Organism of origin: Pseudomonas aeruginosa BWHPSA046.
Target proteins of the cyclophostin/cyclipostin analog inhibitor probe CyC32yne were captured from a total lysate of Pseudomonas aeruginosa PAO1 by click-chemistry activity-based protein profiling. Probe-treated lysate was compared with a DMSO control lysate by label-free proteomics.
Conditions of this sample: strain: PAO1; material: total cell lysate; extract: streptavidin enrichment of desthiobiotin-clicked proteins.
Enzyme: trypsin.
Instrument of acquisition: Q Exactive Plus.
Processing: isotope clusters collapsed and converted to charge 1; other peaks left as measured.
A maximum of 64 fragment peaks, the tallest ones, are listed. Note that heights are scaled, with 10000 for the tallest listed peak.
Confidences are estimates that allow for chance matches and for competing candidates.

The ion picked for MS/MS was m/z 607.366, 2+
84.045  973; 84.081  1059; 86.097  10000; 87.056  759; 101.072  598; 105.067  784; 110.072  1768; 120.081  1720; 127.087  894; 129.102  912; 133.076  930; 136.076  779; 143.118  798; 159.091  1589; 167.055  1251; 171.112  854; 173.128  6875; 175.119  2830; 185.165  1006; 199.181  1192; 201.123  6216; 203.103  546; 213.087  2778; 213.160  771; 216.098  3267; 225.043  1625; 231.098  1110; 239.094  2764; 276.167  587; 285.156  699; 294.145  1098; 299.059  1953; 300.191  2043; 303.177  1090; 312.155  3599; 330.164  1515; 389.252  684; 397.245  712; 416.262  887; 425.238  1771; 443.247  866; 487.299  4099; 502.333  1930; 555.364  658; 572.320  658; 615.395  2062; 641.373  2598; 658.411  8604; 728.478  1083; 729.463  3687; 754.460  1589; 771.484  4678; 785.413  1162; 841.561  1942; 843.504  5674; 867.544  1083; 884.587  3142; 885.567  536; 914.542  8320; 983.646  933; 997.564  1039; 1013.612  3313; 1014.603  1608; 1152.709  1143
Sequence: SIVANAGVLLTR, probability 0.99
Chemical formula: C53H96N16O16; Theoretical neutral mass: 1212.7190 Da; Intensity explained: 40%; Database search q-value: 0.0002; Organism: Pseudomonas aeruginosa; Order not shown by the fragments: S1-I2, A6-V8
Ion assignments: 86.097 is Imm-L/I | 87.056 is Imm-N | 173.128 is a2 | 175.119 is y1 | 201.123 is b2 | 276.167 is y2 | 285.156 is int VAN | 300.191 is b3 | 389.252 is y3 | 502.333 is y4 | 729.463 is y7 | 843.504 is y8 | 914.542 is y9 | 1013.612 is y10